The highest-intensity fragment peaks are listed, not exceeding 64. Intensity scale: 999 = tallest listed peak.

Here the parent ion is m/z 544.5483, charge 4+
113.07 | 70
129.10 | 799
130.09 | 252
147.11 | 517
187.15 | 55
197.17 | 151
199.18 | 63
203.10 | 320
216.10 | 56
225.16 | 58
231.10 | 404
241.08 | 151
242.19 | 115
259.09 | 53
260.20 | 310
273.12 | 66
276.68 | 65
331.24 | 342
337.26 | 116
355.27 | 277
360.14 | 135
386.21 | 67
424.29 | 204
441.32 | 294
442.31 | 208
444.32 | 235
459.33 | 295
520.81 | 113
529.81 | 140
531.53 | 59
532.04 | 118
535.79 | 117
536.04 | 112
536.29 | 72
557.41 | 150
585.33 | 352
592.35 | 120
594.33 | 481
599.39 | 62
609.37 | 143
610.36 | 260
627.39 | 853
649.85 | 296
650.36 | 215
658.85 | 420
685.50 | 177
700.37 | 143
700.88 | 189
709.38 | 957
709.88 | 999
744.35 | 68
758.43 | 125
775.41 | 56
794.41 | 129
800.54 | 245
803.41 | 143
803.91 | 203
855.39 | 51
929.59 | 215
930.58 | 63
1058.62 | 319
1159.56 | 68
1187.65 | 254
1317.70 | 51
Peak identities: 147.11: y1 +K | 260.20: y2 +L | 331.24: y3 +A | 444.32: y4 +L | 557.41: y5 +L | 685.50: y6 +K | 800.54: y7 +D | 1058.62: y9 +EE | 529.81: y9++ | 1187.65: y10 +E | 594.33: y10++ | 658.85: y11++ +E | 709.38: y12++ +T | 803.41: y14++ +GM | 242.19: b2 +KL | 355.27: b3 +L | 442.31: b4 +S | 627.39: b6 +QG | 758.43: b7 +M | 129.10: y1-H2O | 130.09: y1-NH3 | 520.81: y9-H2O++ | 585.33: y10-H2O++ | 649.85: y11-H2O++ | 700.37: y12-H2O++ | 794.41: y14-H2O++ | 225.16: b2-NH3 | 337.26: b3-H2O | 424.29: b4-H2O | 276.68: b5-H2O++ | 609.37: b6-H2O | 610.36: b6-NH3 | 599.39: a6 | 203.10: internal TE-CO | 216.10: internal SQ | 231.10: internal TE | 241.08: internal EE-H2O | 259.09: internal EE | 273.12: internal SQG | 360.14: internal TEE | 386.21: internal LSQG | 700.88: y12-H2O++ iso1 | 709.88: y12++ iso1 | 803.91: y14++ iso1
Shortlist:
- KLLSQGMTEEEEDKLLALK | 99%
Matched intensity: 84%
From protein: Phosphoinositide 3-kinase regulatory subunit 4 (PIK3R4, Q99570)
Species: Homo sapiens
Observed mass: 2174.164 Da

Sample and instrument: Sample source (organism): Homo sapiens. Proteolysis was carried out with trypsin. The fragments were produced by HCD.